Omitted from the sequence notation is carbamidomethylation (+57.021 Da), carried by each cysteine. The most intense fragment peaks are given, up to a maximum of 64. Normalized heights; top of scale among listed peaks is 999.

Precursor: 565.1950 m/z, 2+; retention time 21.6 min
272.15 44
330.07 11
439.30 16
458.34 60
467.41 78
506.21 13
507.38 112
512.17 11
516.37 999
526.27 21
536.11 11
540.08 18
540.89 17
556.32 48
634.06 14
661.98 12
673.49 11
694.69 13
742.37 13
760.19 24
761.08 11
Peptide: S(+79.97)RS(+79.97)LSS(+79.97)PR [0.70]; alternatively S(+79.97)RS(+79.97)LS(+79.97)SPR [0.10]; alternatively none of these [0.20]
Localization is not certain.
Precursor neutral mass: 1128.375 Da
Identified fragments, assuming the first: 272.15 y2 | 506.21 b4-H3PO4 | 516.37 p-H3PO4²⁺ | 526.27 y4 | 556.32 p-H2O²⁺ | 760.19 b6-H3PO4 | 761.08 b6-H3PO4 isotope

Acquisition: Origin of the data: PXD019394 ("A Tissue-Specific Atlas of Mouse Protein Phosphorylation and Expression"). The sample is from Mus musculus. Sample conditions: run type: fraction series; material: testis; extract: phosphopeptides, SCX-IMAC enrichment; fraction: 3. Proteolysis was carried out with trypsin. Tandem mass spectra were obtained on LTQ Orbitrap by means of CID fragmentation. Fragment masses are of low resolution, good to about 0.5 m/z.